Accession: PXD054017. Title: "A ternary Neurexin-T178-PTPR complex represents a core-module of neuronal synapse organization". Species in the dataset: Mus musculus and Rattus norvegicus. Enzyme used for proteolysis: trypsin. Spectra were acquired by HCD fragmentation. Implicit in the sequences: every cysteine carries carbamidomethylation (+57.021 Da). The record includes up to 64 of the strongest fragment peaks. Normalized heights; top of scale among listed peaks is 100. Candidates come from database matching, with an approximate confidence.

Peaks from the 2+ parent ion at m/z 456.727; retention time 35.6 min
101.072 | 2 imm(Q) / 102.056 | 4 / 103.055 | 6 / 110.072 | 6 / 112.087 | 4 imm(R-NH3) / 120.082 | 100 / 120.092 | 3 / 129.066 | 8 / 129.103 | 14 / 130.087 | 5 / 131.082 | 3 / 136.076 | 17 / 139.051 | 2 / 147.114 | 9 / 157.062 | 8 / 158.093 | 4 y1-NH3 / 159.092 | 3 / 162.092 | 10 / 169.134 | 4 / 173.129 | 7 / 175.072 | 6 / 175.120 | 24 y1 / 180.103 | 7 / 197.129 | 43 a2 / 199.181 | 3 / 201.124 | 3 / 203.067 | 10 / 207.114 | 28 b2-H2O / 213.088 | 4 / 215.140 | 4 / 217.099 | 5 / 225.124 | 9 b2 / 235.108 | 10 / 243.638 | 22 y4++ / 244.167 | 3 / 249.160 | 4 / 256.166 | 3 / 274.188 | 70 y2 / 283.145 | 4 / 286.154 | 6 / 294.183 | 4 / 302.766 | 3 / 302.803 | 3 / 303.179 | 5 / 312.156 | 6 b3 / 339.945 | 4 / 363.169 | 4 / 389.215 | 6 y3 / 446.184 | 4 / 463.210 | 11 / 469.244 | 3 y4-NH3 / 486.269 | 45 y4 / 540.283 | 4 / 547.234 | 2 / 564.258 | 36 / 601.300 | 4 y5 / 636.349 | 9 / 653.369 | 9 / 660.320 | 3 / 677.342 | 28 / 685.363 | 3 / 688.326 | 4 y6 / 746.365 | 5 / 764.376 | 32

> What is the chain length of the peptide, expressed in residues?
8 amino acid residues.

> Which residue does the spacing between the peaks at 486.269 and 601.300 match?
Gap: 115.031 | Match: aspartate (D) | Residue mass: 115.027

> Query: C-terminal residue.
Arginine [R].

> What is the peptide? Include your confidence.
(pyro)-QISDPDVR [0.95]
Further peaks fit a co-eluting peptide: FSLTCQR (2+), giving b2 = 235.108, y2 = 303.179, y3 = 463.210, y4 = 564.258, y5 = 677.342, y6 = 764.376